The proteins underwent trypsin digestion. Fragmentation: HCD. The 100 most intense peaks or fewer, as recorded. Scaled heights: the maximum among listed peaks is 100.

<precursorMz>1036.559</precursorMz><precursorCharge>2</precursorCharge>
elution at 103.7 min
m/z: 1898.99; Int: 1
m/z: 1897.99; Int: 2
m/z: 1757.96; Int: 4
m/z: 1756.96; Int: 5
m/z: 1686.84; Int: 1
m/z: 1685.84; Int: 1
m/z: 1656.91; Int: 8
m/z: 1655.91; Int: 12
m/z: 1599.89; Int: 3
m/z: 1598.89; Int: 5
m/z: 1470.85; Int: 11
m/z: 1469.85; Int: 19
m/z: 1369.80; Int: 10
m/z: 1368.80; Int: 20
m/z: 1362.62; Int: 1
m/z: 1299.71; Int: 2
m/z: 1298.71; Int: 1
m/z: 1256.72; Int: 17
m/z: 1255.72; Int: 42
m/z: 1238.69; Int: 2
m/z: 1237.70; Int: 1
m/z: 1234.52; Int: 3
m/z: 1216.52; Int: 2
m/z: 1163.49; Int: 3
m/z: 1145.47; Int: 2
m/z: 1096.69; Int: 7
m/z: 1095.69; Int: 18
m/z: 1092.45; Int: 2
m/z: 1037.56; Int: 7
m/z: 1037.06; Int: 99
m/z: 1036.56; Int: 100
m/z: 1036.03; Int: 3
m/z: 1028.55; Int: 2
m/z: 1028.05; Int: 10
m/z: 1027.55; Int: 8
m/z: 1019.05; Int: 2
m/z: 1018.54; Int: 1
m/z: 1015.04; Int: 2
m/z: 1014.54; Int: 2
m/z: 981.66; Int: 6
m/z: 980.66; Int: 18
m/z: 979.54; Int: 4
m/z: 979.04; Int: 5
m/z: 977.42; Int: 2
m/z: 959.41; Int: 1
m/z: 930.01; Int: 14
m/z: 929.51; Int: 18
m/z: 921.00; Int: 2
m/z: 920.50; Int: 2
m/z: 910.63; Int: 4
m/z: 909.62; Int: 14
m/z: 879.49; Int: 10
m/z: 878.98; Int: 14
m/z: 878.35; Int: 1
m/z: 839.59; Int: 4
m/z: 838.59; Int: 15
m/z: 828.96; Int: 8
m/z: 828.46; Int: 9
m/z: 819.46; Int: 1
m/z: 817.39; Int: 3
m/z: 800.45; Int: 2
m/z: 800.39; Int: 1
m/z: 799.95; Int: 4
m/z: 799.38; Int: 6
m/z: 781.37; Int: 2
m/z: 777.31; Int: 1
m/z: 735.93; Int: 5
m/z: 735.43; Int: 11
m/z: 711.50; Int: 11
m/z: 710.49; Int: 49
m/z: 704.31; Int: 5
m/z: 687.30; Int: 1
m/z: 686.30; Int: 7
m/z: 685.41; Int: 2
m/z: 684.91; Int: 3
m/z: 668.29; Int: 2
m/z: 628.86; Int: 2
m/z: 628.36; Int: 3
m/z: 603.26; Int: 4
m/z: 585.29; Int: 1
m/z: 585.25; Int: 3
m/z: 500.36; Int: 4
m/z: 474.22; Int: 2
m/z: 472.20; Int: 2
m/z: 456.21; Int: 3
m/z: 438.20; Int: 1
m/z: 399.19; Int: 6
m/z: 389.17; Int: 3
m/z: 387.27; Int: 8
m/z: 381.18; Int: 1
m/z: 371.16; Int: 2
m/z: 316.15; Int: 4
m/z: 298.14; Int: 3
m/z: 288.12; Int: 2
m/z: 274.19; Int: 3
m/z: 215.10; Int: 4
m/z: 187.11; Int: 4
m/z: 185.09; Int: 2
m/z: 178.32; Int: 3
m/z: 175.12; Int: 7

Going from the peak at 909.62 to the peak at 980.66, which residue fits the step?
Peak-to-peak difference 71.04; matches alanine (A), residue mass 71.04.

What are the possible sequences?
* DVTTGETLC(cam)DAAKPIILVR [99%]

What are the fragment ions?
p(2+) at 1036.56, p(2+)+i at 1037.06, y6 at 710.49, y11 at 1255.72, y12 at 1368.80, y13 at 1469.85, y9 at 980.66, y10 at 1095.69, y17(2+) at 929.51, y11+i at 1256.72, y7 at 838.59, y17(2+)+i at 930.01, y8 at 909.62, y16(2+) at 878.98, y15 at 1655.91, y13+i at 1470.85, y6+i at 711.50, y13(2+) at 735.43, p-H2O(2+)+i at 1028.05, y16(2+)+i at 879.49, y12+i at 1369.80, y15(2+) at 828.46, p-H2O(2+) at 1027.55, y15(2+)+i at 828.96, y15+i at 1656.91, y3 at 387.27, b7-H2O at 686.30, y1 at 175.12, p(2+)+2i at 1037.56, y10+i at 1096.69, y9+i at 981.66, b4-H2O at 399.19, b8-H2O at 799.38, y13(2+)+i at 735.93, y16 at 1756.96, b7 at 704.31, y14 at 1598.89, y18(2+) at 979.04, y4 at 500.36, b2 at 215.10, b6 at 603.26, y8+i at 910.63, a2 at 187.11, y7+i at 839.59, b3 at 316.15, y14(2+) at 799.95, y18(2+)+i at 979.54, y16+i at 1757.96, int. TTGE at 389.17, b5-H2O at 456.21, b3-H2O at 298.14, b8 at 817.39, y12(2+) at 684.91, b11 at 1163.49, y2 at 274.19, b6-H2O at 585.25, y11(2+) at 628.36, b12 at 1234.52, y14+i at 1599.89, y14(2+)+i at 800.45, int. TGE at 288.12, b18 at 1897.99, p-H2O(2+)+2i at 1028.55, y11-NH3 at 1238.69, b5 at 474.22, y17-H2O(2+)+i at 921.00, y12(2+)+i at 685.41, y17-H2O(2+) at 920.50, b10 at 1092.45, b12-H2O at 1216.52, b9 at 977.42, b11-H2O at 1145.47, y11(2+)+i at 628.86, b8-H2O+i at 800.39, y15-H2O(2+) at 819.46, b16+i at 1686.84, b16 at 1685.84, b9-H2O at 959.41, y11-H2O at 1237.70, b18+i at 1898.99, b13 at 1362.62, b7-H2O+i at 687.30